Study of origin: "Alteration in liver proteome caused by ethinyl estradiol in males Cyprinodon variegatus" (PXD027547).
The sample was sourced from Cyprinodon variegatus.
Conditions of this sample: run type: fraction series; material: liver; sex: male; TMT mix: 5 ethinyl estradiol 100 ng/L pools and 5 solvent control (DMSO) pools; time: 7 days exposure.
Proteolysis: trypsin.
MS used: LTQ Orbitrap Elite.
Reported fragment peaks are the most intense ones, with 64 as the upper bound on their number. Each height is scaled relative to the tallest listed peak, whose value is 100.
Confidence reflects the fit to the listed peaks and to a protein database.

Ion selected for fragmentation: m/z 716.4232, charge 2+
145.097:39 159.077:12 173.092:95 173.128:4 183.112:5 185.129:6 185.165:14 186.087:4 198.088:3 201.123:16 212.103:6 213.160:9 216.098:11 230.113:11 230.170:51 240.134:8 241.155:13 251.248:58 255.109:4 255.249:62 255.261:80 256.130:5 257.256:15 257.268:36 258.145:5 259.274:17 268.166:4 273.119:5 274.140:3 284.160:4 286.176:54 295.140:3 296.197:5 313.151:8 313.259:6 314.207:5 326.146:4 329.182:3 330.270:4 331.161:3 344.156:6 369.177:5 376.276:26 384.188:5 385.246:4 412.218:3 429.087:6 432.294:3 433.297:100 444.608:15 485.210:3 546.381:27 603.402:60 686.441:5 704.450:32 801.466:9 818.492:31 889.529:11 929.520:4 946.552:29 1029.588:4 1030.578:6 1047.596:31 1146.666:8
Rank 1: TAIVTGANTGIGK[+229.1629]
Certainty: 0.99
Not ruled out: none close
Modifications: a TMT 6/10/11-plex tag on K13
Elemental formula: C59[13C]4H111N16[15N]O20
Calculated mass: 1430.8296 Da
Mass error: +1.6 ppm
Intensity explained: 68%
Backbone bonds with an ion: 11 of 12
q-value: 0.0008
Marked peaks: a2 = 145.10, internal TG = 159.08, b2 = 173.09, internal VT-CO = 173.13, internal VT-H2O = 183.11, internal AI = 185.13, internal IV-CO = 185.17, internal AN = 186.09, internal NT-H2O = 198.09, internal VT = 201.12, internal TGA-H2O = 212.10, internal IV = 213.16, internal NT = 216.10, internal TGA = 230.11, tag ion = 230.17, internal VTG-H2O = 240.13, internal NTG-H2O = 255.11, internal VTG = 258.15, b3-H2O = 268.17, internal NTG = 273.12, b3 = 286.18, internal IVT-H2O = 296.20, internal IVT = 314.21, internal VTGA = 329.18, internal TGAN = 344.16, y1 = 376.28, b4 = 385.25, y2 = 433.30, y3 = 546.38, y4 = 603.40, y5-H2O = 686.44, y5 = 704.45, y6-NH3 = 801.47, y6 = 818.49, y7 = 889.53, y8-NH3 = 929.52, y8 = 946.55, y9-H2O = 1029.59, y9-NH3 = 1030.58, y9 = 1047.60, y10 = 1146.67